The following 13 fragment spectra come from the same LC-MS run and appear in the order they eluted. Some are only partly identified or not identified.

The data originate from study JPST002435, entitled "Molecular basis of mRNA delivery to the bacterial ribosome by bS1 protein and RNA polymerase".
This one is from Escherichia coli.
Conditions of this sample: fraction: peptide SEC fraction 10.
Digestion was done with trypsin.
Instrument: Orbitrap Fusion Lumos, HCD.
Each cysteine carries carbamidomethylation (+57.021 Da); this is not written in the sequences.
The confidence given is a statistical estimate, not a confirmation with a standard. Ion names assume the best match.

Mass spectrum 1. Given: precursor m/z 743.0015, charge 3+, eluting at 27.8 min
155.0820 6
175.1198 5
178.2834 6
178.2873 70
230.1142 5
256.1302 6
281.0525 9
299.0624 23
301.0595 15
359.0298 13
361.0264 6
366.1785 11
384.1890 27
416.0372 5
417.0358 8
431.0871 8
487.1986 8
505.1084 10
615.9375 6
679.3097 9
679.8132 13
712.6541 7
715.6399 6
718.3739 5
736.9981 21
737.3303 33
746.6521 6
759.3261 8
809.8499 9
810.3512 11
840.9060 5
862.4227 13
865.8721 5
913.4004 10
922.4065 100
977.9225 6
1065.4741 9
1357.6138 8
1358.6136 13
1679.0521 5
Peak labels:
155.08 → b2
175.12 → y1
230.11 → internal-TQ
256.13 → b3
366.18 → b4-H2O
384.19 → b4
487.20 → internal-PQTC
679.31 → y12^2
679.81 → y12^2+i
718.37 → y6
737.00 → precursor-H2O^3
737.33 → precursor-NH3^3
759.33 → y13^2
809.85 → y14^2
810.35 → y14^2+i
862.42 → y8
913.40 → y16-H2O^2
922.41 → y16^2
977.92 → y17-NH3^2
1065.47 → y19^2
1357.61 → y12
1358.61 → y12+i
Matches: {"PGTQPQTCPTCHGSGQVQMR": "99%"}
Theoretical neutral mass: 2225.9728 Da; Error: +4.4 ppm; Cleavages seen: 10 of 19

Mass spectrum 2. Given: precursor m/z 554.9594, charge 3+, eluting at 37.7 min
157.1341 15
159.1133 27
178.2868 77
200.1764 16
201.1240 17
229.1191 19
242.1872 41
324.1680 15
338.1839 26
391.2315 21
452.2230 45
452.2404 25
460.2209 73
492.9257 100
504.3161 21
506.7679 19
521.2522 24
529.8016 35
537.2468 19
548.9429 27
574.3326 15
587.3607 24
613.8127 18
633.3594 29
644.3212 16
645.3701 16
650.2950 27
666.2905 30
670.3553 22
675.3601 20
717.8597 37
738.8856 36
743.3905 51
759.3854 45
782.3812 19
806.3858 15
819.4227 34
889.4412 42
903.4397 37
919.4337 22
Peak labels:
159.11 → a2
324.17 → b3
338.18 → b6^2
452.24 → b8^2
492.93 → y13^3
574.33 → y5
613.81 → y11^2
645.37 → y6
670.36 → y12^2
675.36 → b6
738.89 → y13^2
889.44 → y8
Matches: {"SVHITHVEDAANTLR": "99%"}
Theoretical neutral mass: 1661.8485 Da; Error: +4.7 ppm; Cleavages seen: 8 of 14; Peptide ends: one end was not made by the enzyme

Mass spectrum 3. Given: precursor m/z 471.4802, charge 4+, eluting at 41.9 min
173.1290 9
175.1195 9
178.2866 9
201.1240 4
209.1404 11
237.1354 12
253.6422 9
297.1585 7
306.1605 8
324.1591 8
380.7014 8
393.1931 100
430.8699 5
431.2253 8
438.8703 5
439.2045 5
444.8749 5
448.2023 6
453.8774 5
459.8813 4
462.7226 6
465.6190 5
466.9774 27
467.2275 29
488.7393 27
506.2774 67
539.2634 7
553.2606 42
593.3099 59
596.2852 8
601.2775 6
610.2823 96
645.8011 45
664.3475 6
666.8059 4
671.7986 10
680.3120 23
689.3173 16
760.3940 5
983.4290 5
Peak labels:
173.13 → internal-SI-CO
175.12 → y1
201.12 → internal-SI
209.14 → a2
237.14 → b2
253.64 → y4^2
297.16 → y5^2
306.16 → y2
324.16 → b5^2
380.70 → b6^2
393.19 → y3
430.87 → b11^3
431.23 → b7^2
459.88 → b12^3
466.98 → precursor-H2O^4
467.23 → precursor-NH3^4
488.74 → b8^2
506.28 → y4
553.26 → b9^2
593.31 → y5
601.28 → b10-H2O^2
610.28 → b10^2
645.80 → b11^2
664.35 → y6
680.31 → b12-H2O^2
689.32 → b12^2
760.39 → b6
Matches: {"HVICHLTDENASISMR": "99%"}
Theoretical neutral mass: 1881.8826 Da; Error: +4.8 ppm; Cleavages seen: 12 of 15; Peptide ends: one end was not made by the enzyme

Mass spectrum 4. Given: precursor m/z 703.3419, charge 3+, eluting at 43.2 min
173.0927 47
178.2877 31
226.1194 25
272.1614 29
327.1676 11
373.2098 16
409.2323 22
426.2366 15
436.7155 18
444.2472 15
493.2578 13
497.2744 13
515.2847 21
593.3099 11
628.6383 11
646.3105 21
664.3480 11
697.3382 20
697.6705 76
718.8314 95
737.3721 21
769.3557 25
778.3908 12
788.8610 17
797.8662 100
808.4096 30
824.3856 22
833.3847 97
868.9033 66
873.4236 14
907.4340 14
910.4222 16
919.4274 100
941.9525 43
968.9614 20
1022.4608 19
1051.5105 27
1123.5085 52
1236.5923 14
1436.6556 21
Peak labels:
226.12 → b2
272.16 → internal-ASI
436.72 → b7^2
493.26 → b8^2
593.31 → y5
664.35 → y6
697.34 → precursor-H2O^3
697.67 → precursor-NH3^3
778.39 → y7
873.42 → y15^2
907.43 → y8
941.95 → y16^2
1022.46 → y9
1123.51 → y10
1236.59 → y11
Matches: {"PQHVICHLTDENASISMR": "99%"}
Theoretical neutral mass: 2106.9939 Da; Error: +4.7 ppm; Cleavages seen: 9 of 17

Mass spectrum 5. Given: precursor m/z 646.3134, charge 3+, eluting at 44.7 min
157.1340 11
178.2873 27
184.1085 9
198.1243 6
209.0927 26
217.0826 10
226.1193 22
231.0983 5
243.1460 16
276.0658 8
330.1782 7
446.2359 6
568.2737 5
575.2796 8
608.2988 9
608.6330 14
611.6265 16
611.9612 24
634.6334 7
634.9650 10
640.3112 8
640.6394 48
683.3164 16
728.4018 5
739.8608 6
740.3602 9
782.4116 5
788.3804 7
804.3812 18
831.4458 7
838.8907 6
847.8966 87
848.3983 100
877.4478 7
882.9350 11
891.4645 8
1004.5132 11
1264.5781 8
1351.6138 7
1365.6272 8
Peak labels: nothing assigned
Matches: unassigned

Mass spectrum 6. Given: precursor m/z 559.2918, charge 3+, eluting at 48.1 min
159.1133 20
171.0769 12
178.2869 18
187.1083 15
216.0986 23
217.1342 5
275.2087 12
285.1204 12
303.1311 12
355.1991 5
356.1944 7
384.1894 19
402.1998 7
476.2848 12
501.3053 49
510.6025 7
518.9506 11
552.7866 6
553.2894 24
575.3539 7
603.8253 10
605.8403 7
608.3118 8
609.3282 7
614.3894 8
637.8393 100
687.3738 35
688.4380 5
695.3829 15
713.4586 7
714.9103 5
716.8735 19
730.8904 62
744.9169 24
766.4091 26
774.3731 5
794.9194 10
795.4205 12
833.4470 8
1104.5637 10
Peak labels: nothing assigned
Matches: no reliable match

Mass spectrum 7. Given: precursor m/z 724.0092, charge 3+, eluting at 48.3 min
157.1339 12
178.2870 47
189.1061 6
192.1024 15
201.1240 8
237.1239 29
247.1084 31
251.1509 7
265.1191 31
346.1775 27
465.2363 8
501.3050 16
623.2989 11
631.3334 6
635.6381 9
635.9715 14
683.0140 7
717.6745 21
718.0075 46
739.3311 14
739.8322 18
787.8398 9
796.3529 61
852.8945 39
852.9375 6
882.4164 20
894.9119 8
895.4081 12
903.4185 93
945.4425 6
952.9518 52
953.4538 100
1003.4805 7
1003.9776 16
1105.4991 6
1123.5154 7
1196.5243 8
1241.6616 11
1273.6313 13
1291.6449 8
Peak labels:
201.12 → internal-TV
237.12 → a2
247.11 → b2-H2O
265.12 → b2
346.18 → b3-H2O
465.24 → b4
623.30 → y5
635.64 → y18^3
635.97 → y18^3+i
717.67 → precursor-H2O^3
718.01 → precursor-H2O^3+i
739.33 → y14^2
739.83 → y14^2+i
787.84 → y15-NH3^2
796.35 → y15^2
852.89 → y16^2
882.42 → y8
894.91 → y17-NH3^2
895.41 → y17-NH3^2+i
903.42 → y17^2
952.95 → y18^2
953.45 → y9
1003.48 → y19^2
1003.98 → y19^2+i
Matches: {"YTVTLNGESNHAGTTPMGYR isolated at M+1": "90%"}
Theoretical neutral mass: 2167.9957 Da; Cleavages seen: 9 of 19

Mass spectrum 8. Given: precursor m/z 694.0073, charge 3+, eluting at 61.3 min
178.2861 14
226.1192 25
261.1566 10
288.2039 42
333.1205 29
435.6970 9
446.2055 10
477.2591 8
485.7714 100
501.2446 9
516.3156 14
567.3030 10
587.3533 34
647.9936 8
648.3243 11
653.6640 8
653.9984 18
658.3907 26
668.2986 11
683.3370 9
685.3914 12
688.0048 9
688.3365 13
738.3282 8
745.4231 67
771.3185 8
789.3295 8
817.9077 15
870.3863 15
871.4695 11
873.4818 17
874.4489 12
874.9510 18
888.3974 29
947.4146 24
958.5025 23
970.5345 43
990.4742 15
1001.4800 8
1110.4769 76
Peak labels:
226.12 → internal-PQ
288.20 → y2
333.12 → b2
446.21 → b3
477.26 → y9-NH3^2
485.77 → y9^2
516.32 → y4
567.30 → y10^2
587.35 → y5
658.39 → y6
668.30 → b10^2
688.00 → precursor-H2O^3
688.34 → precursor-NH3^3
738.33 → b12-H2O^2
745.42 → y7
817.91 → y14^2
873.48 → y8
874.45 → y15^2
874.95 → y15^2+i
888.40 → b15-NH3^2
947.41 → b7
970.53 → y9
1110.48 → b8
Matches: {"NW[Dioxidation]IDKEEYPQSAAIDLR": "90%"}
Theoretical neutral mass: 2078.9909 Da; Error: +4.4 ppm; Cleavages seen: 10 of 16

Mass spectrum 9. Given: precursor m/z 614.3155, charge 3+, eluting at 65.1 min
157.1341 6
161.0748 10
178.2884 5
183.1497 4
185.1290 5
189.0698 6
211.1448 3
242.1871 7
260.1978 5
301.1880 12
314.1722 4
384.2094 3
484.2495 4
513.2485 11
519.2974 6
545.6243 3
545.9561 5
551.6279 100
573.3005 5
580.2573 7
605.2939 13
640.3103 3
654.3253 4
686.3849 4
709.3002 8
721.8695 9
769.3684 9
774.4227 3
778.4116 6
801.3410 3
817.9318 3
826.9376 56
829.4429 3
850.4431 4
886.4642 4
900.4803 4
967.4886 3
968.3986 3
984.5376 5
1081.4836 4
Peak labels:
161.07 → a2
189.07 → b2
301.19 → y3
551.63 → y15^3
573.30 → y6
640.31 → internal-PLYEH
686.38 → y7
721.87 → y13^2
778.41 → y14^2
817.93 → y15-H2O^2
826.94 → y15^2
829.44 → y8
900.48 → y9
Matches: {"GMPLYEHIAE[Methyl]LNGTPGK": "85%", "GMPLYE[Methyl]HIAELNGTPGK": "5%"}
Theoretical neutral mass: 1839.9189 Da; Error: +3.1 ppm; Cleavages seen: 8 of 16

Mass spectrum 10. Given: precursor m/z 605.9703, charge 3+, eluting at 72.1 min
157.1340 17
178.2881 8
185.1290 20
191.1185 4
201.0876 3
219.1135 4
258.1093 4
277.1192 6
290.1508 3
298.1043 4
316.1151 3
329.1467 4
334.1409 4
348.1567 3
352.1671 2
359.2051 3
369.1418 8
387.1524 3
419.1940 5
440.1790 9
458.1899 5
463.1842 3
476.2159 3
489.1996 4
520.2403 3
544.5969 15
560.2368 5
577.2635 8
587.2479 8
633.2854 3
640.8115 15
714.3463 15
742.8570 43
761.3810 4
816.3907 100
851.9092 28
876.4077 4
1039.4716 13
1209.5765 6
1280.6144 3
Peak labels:
157.13 → a2
185.13 → b2
191.12 → internal-AF-CO
201.09 → internal-AE
219.11 → internal-AF
352.17 → internal-FGF
520.24 → y8^2
544.60 → y14^3
633.29 → y5
640.81 → y11^2
714.35 → y12^2
742.86 → y13^2
761.38 → y6
816.39 → y14^2
851.91 → y15^2
876.41 → y7
1039.47 → y8
1209.58 → y10
1280.61 → y11
Matches: {"LAFGFAGIYDKDE[Methyl]AER": "35%", "LAFGFAGIYDKDEAE[Methyl]R": "35%", "LAFGFAGIYDKD[Methyl]EAER": "15%", "another sequence or form": "15%"}

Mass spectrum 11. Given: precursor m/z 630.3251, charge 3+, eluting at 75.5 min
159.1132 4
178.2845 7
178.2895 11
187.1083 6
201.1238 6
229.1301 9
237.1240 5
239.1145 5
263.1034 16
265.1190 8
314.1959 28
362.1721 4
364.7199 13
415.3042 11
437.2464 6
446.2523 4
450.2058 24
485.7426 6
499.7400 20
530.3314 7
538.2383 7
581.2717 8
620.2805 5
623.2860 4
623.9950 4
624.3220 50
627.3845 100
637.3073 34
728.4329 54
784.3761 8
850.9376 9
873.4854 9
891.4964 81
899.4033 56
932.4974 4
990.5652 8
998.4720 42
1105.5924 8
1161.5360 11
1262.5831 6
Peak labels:
237.12 → internal-YT-CO
239.11 → b2
263.10 → internal-FD
265.12 → internal-YT
314.20 → y5^2
362.17 → internal-VFD
364.72 → y6^2
415.30 → y3
437.25 → y7-H2O^2
446.25 → y7^2
450.21 → b8^2
499.74 → b9^2
530.33 → y4
538.24 → b5
581.27 → b10^2
620.28 → b6-NH3
623.29 → b11-NH3^2
624.32 → precursor-H2O^3
627.38 → y5
637.31 → b6
728.43 → y6
784.38 → b7
873.49 → y7-H2O
891.50 → y7
899.40 → b8
990.57 → y8
998.47 → b9
1105.59 → y9
1161.54 → b10
1262.58 → b11
Matches: {"THNQGVFDVYTPDILR[Methyl]": "70%", "THNQGVFDVYTPD[Methyl]ILR": "15%", "another sequence or form": "15%"}

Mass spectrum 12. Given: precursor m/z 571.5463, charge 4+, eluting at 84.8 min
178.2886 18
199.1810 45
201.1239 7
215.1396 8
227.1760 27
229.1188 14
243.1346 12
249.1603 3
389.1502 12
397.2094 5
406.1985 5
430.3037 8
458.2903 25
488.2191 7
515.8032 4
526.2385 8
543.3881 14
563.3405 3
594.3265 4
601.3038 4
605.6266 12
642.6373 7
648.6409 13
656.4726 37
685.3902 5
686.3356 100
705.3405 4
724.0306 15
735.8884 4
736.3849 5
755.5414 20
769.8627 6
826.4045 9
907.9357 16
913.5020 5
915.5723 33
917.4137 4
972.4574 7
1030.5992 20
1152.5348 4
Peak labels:
199.18 → a2
215.14 → internal-LE-CO
227.18 → b2
243.13 → internal-LE
406.20 → internal-LEY
594.33 → y4
605.63 → y13^3
648.64 → y14^3
686.34 → y15^3
705.34 → y10^2
724.03 → y16^3
769.86 → y11^2
826.40 → y12^2
907.94 → y13^2
972.46 → y14^2
1152.53 → y8
Matches: {"LLLEYLEEKYEEHLYE[Methyl]R": "75%", "another sequence or form": "25%"}

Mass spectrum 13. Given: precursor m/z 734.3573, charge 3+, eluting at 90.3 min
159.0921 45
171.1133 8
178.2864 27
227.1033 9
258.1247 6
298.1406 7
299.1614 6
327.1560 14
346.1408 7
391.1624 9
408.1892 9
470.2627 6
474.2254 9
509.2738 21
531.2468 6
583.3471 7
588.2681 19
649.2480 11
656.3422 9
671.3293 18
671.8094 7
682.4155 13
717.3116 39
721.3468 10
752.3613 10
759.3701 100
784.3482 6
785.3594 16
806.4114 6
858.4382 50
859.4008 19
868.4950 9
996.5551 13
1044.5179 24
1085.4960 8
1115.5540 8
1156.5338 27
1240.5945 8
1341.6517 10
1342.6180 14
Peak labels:
159.09 → W immonium
171.11 → b2
227.10 → internal-PE
258.12 → internal-AW
298.14 → internal-PEA
509.27 → y4
671.33 → y11^2
759.37 → y6
858.44 → y7
859.40 → b7
1044.52 → y8
1085.50 → b9
1115.55 → y9
1156.53 → b10
1341.65 → y11
1342.62 → b11
Matches: {"VAFYTNYPEAWVSYYQAK isolated at M+1": "90%"}
Theoretical neutral mass: 2199.0313 Da; Cleavages seen: 7 of 17